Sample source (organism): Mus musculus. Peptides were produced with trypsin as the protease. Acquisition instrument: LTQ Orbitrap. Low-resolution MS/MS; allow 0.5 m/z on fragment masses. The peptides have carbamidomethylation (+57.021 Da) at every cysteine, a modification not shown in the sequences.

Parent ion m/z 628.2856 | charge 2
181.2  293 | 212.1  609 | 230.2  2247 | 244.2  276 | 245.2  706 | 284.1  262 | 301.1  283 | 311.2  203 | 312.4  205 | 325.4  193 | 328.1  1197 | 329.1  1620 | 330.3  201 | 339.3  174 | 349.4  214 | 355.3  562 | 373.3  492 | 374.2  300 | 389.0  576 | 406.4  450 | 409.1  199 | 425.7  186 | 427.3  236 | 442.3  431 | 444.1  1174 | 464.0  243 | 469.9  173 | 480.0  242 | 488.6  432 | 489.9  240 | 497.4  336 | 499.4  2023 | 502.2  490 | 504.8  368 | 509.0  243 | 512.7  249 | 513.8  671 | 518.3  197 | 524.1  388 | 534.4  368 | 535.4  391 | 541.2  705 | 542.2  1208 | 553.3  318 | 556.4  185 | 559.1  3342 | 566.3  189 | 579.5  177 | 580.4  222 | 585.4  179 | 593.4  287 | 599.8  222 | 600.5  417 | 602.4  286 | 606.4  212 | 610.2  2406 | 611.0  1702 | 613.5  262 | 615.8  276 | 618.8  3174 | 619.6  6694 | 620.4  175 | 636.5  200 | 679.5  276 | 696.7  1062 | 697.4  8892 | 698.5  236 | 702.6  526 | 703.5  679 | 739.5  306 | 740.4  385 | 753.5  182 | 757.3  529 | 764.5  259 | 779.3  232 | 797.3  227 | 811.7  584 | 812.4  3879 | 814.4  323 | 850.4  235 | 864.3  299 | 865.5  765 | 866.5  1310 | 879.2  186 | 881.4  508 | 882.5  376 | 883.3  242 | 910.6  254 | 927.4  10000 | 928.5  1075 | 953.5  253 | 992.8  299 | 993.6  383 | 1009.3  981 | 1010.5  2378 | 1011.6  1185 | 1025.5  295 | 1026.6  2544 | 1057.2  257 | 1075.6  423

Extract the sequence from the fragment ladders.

With m/z 628.2856 and charge 2+, the precursor has a neutral mass of 1254.557 Da.

y series from the C-terminal end, starting value H2O + H+ (19.018):
y 181.2: +162.2 = a gap that this step does not resolve
y 328.1: +146.9 = F
y 442.3: +114.2 = N
y 499.4: +57.1 = G
y 697.4: +198.0 = possibly P + T, or V + V (order not shown)
y 812.4: +115.0 = D
y 927.4: +115.0 = D
y 1026.6: +99.2 = V
The gap from the last y ion to the whole peptide (MH+) is 229.0, which corresponds to possibly D + N, or K/Q + T (order not shown)

The b ions, taken from the N-terminus, build up from a proton (1.007):
b2 230.2: +229.2 = possibly D + N, or K/Q + T (order not shown)
b3 329.1: +98.9 = V
b4 444.1: +115.0 = D
b5 559.1: +115.0 = D
b7 757.3: +198.2 = possibly P + T, or V + V (order not shown)
b8 814.4: +57.1 = G
b10 1075.6: +261.2 = possibly C(+57.02) + T, or F + N, or M(+15.99) + N (order not shown)
End of the b ladder to MH+ - H2O: 162.0 = a gap that this step does not resolve

Together the steps give <229.2>VDD<198.2>GNF<162.2>, with each open stretch written as its mass.

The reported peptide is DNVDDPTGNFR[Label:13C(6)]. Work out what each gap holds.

229.2 = DN (calculated 229.070)
198.2 = PT (calculated 198.100)
162.2 = R[Label:13C(6)] (calculated 162.121)
Calculated mass 1254.557 Da; observed 1254.557 Da.

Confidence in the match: 0.99
Peak assignments: 181.2: y1, 212.1: b2-H2O, 230.2: b2, 328.1: y2, 329.1: b3, 427.3: b4-NH3, 442.3: y3, 444.1: b4, 499.4: y4, 541.2: b5-H2O, 542.2: b5-NH3, 559.1: b5, 619.6: prec-H2O^2, 697.4: y6, 698.5: y6 iso1, 740.4: b7-NH3, 757.3: b7, 797.3: b8-NH3, 812.4: y7, 814.4: b8, 927.4: y8, 1026.6: y9, 1075.6: b10